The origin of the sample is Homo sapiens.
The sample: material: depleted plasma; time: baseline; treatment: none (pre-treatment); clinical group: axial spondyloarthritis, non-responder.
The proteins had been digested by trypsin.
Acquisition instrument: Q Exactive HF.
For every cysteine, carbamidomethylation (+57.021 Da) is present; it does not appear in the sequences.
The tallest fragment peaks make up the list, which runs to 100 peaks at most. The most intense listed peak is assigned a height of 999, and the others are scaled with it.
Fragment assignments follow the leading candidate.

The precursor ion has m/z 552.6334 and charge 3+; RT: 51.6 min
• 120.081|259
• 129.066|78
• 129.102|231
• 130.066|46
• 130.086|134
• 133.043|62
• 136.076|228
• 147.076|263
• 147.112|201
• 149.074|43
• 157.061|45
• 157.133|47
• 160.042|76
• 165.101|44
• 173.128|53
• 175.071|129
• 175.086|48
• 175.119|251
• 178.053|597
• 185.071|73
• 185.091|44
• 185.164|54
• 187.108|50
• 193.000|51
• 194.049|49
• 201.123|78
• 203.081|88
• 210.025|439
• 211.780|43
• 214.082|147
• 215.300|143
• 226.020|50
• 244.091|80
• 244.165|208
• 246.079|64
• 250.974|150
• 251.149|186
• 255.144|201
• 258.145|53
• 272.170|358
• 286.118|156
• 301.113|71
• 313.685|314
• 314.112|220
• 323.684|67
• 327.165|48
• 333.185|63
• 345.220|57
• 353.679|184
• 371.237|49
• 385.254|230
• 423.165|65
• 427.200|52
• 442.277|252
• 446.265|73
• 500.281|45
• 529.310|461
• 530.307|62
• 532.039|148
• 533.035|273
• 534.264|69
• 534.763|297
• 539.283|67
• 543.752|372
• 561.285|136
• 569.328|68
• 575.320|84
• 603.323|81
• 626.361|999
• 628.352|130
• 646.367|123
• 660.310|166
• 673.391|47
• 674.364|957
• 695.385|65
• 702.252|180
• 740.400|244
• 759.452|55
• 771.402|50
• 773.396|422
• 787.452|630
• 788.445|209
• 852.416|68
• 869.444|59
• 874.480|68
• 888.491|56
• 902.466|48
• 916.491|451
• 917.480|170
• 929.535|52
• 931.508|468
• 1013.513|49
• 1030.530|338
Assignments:
175.119  y(1) +R
272.170  y(2) +P
371.237  y(3) +V
442.277  y(4) +A
529.310  y(5) +S
626.361  y(6) +P
313.685  y(6)(2+)
740.400  y(7) +N
869.444  y(8) +Q[+0.9840]
603.323  b(5)
674.364  b(6) +A
787.452  b(7) +L
916.491  b(8) +Q[+0.9840]
1030.530  b(9) +N
255.144  y(2)-17
852.416  y(8)-17
1013.513  b(9)-17
157.133  a(2)
646.367  a(6)
759.452  a(7)
888.491  a(8)
258.145  int(SAV)
120.081  F immonium
First choice: ALRDFALQ[+0.9840]NPSAVPR
Confidence: 0.98
Mods: deamidation on Q8 | Elemental formula: C73H118N22O22 | Precursor mass error: -0.4 ppm | Matched intensity: 41% | Backbone bonds with an ion: 10 of 14